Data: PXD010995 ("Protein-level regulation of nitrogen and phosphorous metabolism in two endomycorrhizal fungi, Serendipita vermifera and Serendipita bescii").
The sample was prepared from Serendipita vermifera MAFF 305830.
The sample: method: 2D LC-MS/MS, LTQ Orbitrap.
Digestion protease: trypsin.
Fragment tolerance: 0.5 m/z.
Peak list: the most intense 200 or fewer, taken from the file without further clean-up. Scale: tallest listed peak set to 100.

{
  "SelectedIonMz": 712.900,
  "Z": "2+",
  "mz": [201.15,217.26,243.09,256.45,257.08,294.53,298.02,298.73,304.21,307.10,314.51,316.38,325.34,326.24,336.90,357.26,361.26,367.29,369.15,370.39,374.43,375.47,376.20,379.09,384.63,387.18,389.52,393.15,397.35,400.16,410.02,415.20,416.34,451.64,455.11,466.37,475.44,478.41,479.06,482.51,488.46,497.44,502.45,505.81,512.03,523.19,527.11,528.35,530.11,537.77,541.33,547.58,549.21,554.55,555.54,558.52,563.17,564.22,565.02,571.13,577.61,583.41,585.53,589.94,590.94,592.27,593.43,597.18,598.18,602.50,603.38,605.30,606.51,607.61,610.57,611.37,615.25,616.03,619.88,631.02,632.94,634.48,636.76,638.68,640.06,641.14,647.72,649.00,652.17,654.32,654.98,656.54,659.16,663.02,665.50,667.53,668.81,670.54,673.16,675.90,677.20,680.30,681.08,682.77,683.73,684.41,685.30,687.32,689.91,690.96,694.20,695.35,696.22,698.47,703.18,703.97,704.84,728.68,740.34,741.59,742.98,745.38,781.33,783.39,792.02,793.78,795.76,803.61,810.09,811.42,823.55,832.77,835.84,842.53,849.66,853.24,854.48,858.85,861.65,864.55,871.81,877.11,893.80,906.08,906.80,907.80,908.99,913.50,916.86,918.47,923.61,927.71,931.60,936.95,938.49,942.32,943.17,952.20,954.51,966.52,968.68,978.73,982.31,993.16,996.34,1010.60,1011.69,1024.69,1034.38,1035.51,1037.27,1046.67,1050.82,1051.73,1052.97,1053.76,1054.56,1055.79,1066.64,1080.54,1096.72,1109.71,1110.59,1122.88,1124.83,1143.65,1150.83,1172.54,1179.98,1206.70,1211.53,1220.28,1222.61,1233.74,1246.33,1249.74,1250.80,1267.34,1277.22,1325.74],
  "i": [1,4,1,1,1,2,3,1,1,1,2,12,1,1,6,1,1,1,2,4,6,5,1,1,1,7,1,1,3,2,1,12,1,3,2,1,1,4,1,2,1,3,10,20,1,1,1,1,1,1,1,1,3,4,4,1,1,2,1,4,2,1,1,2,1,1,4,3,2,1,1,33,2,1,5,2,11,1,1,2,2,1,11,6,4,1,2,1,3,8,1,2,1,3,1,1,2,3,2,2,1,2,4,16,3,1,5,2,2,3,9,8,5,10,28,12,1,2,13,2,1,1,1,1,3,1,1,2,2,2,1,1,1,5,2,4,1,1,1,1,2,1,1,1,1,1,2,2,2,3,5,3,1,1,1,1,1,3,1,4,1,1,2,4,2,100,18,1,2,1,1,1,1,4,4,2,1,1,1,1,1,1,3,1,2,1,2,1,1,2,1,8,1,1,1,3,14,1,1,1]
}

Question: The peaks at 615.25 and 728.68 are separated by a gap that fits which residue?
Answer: Delta = 113.43; match: leucine or isoleucine (L/I) (residue mass 113.08).

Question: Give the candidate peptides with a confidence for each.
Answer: {"SEVVPANLIQAQR": "firm"}

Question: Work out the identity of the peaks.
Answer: 217.26 -> b2, 316.38 -> b3, 374.43 -> y3, 397.35 -> b4-H2O, 415.20 -> b4, 416.34 -> b4 M+1, 502.45 -> y4, 505.81 -> y9 2+, 605.30 -> y11 2+, 615.25 -> y5, 728.68 -> y6, 842.53 -> y7, 923.61 -> b9, 1010.60 -> y9, 1011.69 -> y9 M+1, 1051.73 -> b10, 1250.80 -> b12

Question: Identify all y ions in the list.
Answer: y3, y4, y5, y6, y7, y9 and y11.

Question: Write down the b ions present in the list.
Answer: b2, b3, b4, b9, b10 and b12.

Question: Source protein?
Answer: 6-phosphogluconate dehydrogenase, decarboxylating (M408DRAFT_92877, A0A0C2XZG4), residues 436 to 448.

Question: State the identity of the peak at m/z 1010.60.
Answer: The ion y9 gives the peak at m/z 1010.60; it corresponds to the last 9 residues (PANLIQAQR), charge 1+.